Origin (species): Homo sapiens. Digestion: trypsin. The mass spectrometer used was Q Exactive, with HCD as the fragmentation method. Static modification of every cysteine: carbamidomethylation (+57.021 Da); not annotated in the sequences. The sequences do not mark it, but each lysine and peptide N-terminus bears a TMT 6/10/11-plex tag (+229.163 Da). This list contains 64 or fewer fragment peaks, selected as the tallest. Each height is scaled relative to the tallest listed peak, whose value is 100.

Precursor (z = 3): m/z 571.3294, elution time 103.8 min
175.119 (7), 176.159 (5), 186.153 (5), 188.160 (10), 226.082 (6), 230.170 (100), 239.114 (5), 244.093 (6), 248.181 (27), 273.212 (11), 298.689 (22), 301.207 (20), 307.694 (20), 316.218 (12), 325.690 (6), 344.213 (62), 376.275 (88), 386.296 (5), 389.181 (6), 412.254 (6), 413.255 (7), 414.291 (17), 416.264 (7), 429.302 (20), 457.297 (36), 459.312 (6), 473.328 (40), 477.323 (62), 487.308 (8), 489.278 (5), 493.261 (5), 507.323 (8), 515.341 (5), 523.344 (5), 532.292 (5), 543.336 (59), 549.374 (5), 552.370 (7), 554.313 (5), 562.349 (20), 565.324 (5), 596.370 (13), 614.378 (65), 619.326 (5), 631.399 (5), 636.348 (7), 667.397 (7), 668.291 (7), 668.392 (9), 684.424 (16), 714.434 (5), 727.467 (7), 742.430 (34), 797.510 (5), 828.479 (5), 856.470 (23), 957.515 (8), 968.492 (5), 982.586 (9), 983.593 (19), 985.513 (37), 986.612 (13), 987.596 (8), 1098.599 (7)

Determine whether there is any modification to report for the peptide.
Negative.

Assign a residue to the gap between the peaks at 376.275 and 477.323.
The gap amounts to 101.048; the matching residue is threonine (T) at residue mass 101.048.

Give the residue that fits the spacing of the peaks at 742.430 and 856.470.
The two peaks differ by 114.040; this matches asparagine (N), residue mass 114.043.

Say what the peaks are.
376.275 is y1 +K; 477.323 is y2 +T; 307.694 is y3++ +H; 727.467 is y4 +I; 301.207 is b1 +A; 414.291 is b2 +L; 543.336 is b3 +E; 742.430 is b5 +AQ; 856.470 is b6 +N; 985.513 is b7 +E; 1098.599 is b8 +I; 459.312 is y2-H2O; 596.370 is y3-H2O; 298.689 is y3-H2O++; 968.492 is b7-NH3; 273.212 is a1; 386.296 is a2; 515.341 is a3; 714.434 is a5; 828.479 is a6; 957.515 is a7; 565.324 is p-H2O+++; 226.082 is NE-H2O internal; 239.114 is HT internal; 244.093 is NE internal; 230.170 is whole tag

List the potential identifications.
ALEAQNEIHTK
ID confidence: 99%

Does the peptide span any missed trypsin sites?
Count: 0.

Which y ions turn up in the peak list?
y1, y2, y3 and y4.

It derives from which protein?
Unconventional myosin-Vc (MYO5C, Q9NQX4), residues 1263 to 1273.

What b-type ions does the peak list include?
b1, b2, b3, b5, b6, b7 and b8.